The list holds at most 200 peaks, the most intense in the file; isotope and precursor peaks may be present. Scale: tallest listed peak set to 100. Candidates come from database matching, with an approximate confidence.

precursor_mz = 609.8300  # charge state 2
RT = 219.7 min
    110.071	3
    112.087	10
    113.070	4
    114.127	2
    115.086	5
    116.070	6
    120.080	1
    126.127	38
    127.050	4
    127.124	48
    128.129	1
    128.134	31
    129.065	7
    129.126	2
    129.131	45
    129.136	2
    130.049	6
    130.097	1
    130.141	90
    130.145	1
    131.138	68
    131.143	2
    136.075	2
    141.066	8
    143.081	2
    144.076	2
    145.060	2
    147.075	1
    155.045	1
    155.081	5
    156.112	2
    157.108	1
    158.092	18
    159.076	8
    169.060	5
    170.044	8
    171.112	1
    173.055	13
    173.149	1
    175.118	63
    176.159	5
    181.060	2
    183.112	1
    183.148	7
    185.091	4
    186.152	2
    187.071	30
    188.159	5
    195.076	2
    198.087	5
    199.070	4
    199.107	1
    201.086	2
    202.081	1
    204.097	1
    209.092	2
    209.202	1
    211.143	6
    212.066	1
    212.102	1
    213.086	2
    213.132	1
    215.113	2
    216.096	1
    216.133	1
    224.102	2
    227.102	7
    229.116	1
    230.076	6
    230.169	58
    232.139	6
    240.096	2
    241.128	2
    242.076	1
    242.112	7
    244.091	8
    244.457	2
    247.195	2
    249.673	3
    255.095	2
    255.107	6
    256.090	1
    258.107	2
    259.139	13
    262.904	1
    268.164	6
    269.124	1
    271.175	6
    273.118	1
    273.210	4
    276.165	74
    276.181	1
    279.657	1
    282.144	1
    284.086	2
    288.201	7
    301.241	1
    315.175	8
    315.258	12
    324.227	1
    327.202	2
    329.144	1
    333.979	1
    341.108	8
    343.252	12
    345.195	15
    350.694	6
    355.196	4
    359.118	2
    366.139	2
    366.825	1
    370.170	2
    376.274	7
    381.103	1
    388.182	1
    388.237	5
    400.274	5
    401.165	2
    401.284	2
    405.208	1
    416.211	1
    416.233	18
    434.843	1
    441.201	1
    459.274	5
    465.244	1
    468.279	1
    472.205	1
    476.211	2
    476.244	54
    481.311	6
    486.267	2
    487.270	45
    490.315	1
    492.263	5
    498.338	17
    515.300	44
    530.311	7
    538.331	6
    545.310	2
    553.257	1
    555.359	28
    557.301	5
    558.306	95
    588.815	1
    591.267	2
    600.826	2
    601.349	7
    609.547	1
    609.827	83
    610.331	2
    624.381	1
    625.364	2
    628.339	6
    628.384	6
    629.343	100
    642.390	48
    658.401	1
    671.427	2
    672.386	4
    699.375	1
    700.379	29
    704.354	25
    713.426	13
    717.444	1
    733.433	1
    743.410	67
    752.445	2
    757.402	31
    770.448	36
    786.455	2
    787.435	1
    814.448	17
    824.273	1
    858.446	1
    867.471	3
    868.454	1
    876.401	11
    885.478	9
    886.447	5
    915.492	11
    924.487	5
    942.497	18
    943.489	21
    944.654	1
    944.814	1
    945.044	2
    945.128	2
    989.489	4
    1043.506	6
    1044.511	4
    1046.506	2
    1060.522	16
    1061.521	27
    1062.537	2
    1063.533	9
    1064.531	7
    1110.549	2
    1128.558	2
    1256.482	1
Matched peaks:
| m/z | ion |
|---|---|
| 175.118 | y1 |
| 276.165 | y2 |
| 405.208 | y3 |
| 476.244 | y4 |
| 591.267 | y5 |
| 704.354 | y6 |
| 876.401 | y8 |
| 343.252 | b1 |
| 400.274 | b2 |
| 515.300 | b3 |
| 628.384 | b4 |
| 743.410 | b5 |
| 814.448 | b6 |
| 943.489 | b7 |
| 157.108 | y1-18 |
| 158.092 | y1-17 |
| 259.139 | y2-17 |
| 388.182 | y3-17 |
| 315.258 | a1 |
| 786.455 | a6 |
| 915.492 | a7 |
| 600.826 | precursor-18(2+) |
| 609.827 | precursor(2+) |
| 401.165 | GDLD internal |
| 112.087 | R-17 immonium |
| 230.169 | cleaved tag |
| 126.127 | reporter ion |
| 127.124 | reporter ion |
| 128.129 | reporter ion |
| 128.134 | reporter ion |
| 129.126 | reporter ion |
| 129.131 | reporter ion |
| 129.136 | reporter ion |
| 130.141 | reporter ion |
| 130.145 | reporter ion |
| 131.138 | reporter ion |
| 131.143 | reporter ion |
| 610.331 | precursor(2+) 13C |
Top candidate: [TMT6plex]-LGDLDAETR
Confidence: 99%
Molecular formula: C48[13C]4H88N13[15N]O19 | Calculated mass: 1217.6455 Da | Precursor mass error: -0.0 ppm | Matched intensity: 48% | Bonds covered: 8 of 8 | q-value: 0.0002 | Protein match: CS domain-containing protein (CHLRE_17g711650v5, A0A2K3CPM2) | Residues: 288-296 | Precursor neutral mass: 1217.645 Da | Order not shown by the fragments: none

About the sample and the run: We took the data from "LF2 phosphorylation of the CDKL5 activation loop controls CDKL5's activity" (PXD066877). Sample: Chlamydomonas reinhardtii. Sample conditions: method: TMT 6-plex, Q Exactive Plus. The enzyme used for digestion was trypsin. These are HCD spectra.